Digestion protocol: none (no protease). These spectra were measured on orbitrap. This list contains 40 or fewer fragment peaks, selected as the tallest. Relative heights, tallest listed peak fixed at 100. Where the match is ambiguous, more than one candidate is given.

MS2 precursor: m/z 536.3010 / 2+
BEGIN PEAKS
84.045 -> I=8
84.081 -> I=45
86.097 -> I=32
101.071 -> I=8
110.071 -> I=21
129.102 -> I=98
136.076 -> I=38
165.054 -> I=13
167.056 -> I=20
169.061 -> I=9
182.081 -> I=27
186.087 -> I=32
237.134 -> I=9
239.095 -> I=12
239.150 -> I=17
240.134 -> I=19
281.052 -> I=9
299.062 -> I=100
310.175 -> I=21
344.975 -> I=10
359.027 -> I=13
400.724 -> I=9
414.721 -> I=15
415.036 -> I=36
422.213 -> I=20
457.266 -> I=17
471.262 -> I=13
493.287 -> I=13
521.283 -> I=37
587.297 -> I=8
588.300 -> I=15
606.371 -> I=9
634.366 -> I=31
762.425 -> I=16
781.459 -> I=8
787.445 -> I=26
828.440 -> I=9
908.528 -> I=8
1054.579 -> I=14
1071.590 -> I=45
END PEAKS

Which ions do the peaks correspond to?
Q-NH3 immonium: 84.045
K-NH3 immonium: 84.081
L/I immonium: 86.097
Q immonium: 101.071
H immonium: 110.071
Y immonium: 136.076
b2-NH3: 169.061
y1: 182.081
b2: 186.087
y2: 310.175
b4: 422.213
a5: 493.287
b5: 521.283
a6: 606.371
b6: 634.366
b7: 762.425
y6: 787.445
parent: 1071.590

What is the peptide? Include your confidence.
{"GQVHVIQKY": "confident"}

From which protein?
Tubulin--tyrosine ligase (TTL, Q8NG68), residues 177 to 185.

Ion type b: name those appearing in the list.
b2, b4, b5, b6 and b7.

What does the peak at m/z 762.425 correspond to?
m/z 762.425, ion b7, the first 7 residues (GQVHVIQ), charge 1+.

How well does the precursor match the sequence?
The m/z calculates to 536.3009, so the error is +0.2 ppm.